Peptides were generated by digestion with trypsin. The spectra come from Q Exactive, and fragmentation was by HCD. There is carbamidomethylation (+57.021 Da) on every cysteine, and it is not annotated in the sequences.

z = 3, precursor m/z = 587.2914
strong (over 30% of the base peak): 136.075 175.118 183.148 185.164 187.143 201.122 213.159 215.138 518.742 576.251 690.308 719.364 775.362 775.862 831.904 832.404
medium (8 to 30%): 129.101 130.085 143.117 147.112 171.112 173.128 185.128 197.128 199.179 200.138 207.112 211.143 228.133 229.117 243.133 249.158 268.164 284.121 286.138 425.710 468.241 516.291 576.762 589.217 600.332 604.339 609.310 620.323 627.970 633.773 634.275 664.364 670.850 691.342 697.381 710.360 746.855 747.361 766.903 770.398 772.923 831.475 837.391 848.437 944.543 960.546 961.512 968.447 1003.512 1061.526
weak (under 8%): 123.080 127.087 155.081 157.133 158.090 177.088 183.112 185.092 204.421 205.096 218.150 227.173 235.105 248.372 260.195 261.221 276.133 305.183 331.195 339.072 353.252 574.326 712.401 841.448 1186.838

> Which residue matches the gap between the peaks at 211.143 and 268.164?
Measured gap 57.021 versus residue mass 57.021: a match to glycine (G).

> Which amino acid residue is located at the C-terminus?
Arginine (R).

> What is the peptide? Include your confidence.
PLGLLDDADQERFDR (prob. 99%)

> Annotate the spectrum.
ion	m/z
y_13(2+)+i	775.86
y_13(2+)	775.36
a_2	183.15
y_6-H2O	832.40
y_11(2+)	690.31
y_1	175.12
y_8(2+)	518.74
y_9(2+)	576.25
y_14(2+)	831.90
y_6(2+)	425.71
y_12(2+)+i	747.36
b_2	211.14
y_12(2+)	746.86
b_3	268.16
y_10(2+)+i	634.28
y_10(2+)	633.77
y_1-NH3	158.09

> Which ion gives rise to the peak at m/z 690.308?
The peak at m/z 690.308 comes from y_11(2+), that is, the last 11 residues (LDDADQERFDR), charge 2+.